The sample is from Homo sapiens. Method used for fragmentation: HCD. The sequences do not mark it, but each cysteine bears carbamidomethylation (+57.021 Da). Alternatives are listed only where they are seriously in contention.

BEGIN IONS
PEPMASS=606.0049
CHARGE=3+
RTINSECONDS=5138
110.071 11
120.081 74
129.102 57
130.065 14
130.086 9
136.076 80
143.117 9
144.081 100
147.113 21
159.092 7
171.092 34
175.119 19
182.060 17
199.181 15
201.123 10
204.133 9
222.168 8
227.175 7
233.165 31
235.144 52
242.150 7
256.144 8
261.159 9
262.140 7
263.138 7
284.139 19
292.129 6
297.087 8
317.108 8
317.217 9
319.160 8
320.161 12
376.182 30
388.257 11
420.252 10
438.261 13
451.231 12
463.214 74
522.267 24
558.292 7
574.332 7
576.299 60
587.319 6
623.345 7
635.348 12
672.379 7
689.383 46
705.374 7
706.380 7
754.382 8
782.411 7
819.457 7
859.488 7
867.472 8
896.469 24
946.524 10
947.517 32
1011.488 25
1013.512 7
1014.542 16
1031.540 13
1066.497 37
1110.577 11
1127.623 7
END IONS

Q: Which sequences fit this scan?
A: FLKPWLGDGLLLSGGDK
Match confidence: almost certain

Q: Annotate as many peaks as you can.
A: 120.081 (immonium F), 129.102 (y1-H2O), 130.086 (y1-NH3), 147.113 (y1), 159.092 (immonium W), 199.181 (int LL-CO), 201.123 (int LS), 227.175 (int LL), 233.165 (a2), 235.144 (b4-NH3(2+)), 256.144 (int PW-CO), 261.159 (b2), 262.140 (y2), 284.139 (int PW), 317.108 (int SGGD), 319.160 (y3), 376.182 (y4), 463.214 (y5), 558.292 (y6-H2O), 576.299 (y6), 672.379 (b5), 689.383 (y7), 705.374 (y14-H2O(2+)), 859.488 (y9), 1014.542 (b9), 1031.540 (y11), 1127.623 (b10)

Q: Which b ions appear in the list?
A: b2, b5, b9 and b10.

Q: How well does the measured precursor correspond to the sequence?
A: The error is -0.1 ppm, given a calculated m/z of 606.0050.

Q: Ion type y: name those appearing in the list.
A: y1, y2, y3, y4, y5, y6, y7, y9 and y11.

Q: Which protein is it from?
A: Cytochrome P450 4F11 (CYP4F11, Q9HBI6), residues 127 to 143.